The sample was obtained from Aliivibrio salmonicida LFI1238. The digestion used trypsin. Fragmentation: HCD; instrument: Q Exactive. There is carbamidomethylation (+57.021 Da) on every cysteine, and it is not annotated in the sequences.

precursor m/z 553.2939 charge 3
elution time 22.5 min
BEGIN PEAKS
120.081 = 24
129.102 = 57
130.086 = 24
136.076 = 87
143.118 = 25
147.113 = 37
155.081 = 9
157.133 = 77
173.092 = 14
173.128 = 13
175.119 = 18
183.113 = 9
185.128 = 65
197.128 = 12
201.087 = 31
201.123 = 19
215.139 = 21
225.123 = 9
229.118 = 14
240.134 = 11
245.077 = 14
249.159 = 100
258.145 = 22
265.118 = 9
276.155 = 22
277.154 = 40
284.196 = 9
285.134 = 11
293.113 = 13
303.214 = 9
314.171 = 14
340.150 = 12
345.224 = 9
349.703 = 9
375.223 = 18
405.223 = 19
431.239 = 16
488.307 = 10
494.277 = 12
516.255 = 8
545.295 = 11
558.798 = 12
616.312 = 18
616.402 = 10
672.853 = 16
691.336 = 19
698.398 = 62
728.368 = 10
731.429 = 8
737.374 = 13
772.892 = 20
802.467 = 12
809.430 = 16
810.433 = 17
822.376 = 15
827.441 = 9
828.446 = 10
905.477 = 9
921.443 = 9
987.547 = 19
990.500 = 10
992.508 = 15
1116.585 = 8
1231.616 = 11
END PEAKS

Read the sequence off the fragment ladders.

Precursor (3+) at m/z 553.2939: neutral mass 1656.860 Da.

The y-ion series, read from the C-terminus, with a start of 19.018 (water plus a proton):
y1 147.113: +128.095 = K
y2 276.155: +129.042 = E
y3 375.223: +99.068 = V
y4 488.307: +113.084 = L/I
y5 616.402: +128.095 = K
y6 731.429: +115.027 = D
y7 802.467: +71.038 = A
y9 987.547: +185.080 = a gap that could be A + N, or G + Q
y10 1116.585: +129.038 = E
y11 1231.616: +115.031 = D
From the last y ion up to MH+: 426.25 = an open gap

b series, N-terminal residue first, counted from a proton (1.007):
b2 185.128: +184.121 = a gap that could be A + L/I
b3 314.171: +129.043 = E

Between the cleavages of b 314.171 and y 1231.616, by the precursor mass: 113.09 = L/I

Sequence with mass gaps: [184.121]ELDE[185.080]ADKLVEK. L is written for L/I.

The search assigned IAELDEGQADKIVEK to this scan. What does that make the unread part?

184.121 Da is IA, whose residues add up to 184.121.
185.080 Da is GQ, whose residues add up to 185.080.
Whole peptide: calculated 1656.857 Da, measured 1656.860.

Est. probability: 99%
Peaks accounted for:
- 157.133: a2
- 185.128: b2
- 129.102: y1-H2O
- 147.113: y1
- 130.086: y1-NH3
- 276.155: y2
- 258.145: y2-H2O
- 772.892: y14 2+
- 987.547: y9
- 616.312: y11 2+
- 375.223: y3
- 672.853: y12 2+
- 314.171: b3
- 737.374: y13 2+
- 802.467: y7
- 494.277: y9 2+
- 558.798: y10 2+
- 1231.616: y11
- 488.307: y4
- 728.368: y13-H2O 2+
- 616.402: y5
- 731.429: y6
- 1116.585: y10
Another precursor seems to contribute: IYEPGLHFK [z=2] - b2 277.154, y3 431.239, y6 698.398, y7 827.441, y8 990.500